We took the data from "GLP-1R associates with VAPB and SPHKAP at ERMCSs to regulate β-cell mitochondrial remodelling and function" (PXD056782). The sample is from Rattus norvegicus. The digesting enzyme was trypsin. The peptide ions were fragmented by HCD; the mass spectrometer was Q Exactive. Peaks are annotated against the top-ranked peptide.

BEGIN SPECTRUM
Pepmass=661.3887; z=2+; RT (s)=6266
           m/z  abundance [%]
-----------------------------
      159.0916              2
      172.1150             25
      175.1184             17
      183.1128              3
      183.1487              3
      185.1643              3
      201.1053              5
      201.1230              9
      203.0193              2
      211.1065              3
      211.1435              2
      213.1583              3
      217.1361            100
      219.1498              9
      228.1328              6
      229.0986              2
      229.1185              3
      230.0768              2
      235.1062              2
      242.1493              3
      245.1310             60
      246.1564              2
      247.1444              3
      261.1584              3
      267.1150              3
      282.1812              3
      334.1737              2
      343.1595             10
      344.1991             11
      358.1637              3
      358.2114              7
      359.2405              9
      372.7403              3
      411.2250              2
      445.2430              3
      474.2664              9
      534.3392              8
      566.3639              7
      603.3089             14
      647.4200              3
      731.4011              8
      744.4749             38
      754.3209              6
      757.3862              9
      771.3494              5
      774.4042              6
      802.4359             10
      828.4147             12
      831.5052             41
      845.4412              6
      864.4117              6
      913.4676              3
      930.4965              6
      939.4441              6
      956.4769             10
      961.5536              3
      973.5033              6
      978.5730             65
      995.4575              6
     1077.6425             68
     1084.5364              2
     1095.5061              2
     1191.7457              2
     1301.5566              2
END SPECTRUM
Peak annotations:
  175.1184 y1
  534.3392 y4
  647.4200 y5
  744.4749 y6
  372.7403 y6++
  831.5052 y7
  978.5730 y8
  1077.6425 y9
  245.1310 b2
  344.1991 b3
  961.5536 y8-NH3
  217.1361 a2
  183.1487 internal-PL-CO
  185.1643 internal-IV-CO
  211.1435 internal-PL
  213.1583 internal-IV
  219.1498 internal-VF-CO
  235.1062 internal-FS
  247.1444 internal-VF
  261.1584 internal-LF
  334.1737 internal-VFS
  358.2114 internal-PLF
  445.2430 internal-FSPL
ID: MIVFSPLFIVR, 99%
Elemental formula: C65H104N14O13S
Calculated mass: 1320.7628 Da
Share of listed intensity explained: 65%
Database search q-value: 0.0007
Measured neutral mass: 1320.763 Da
Order not shown by the fragments: M1-I2, F8-V10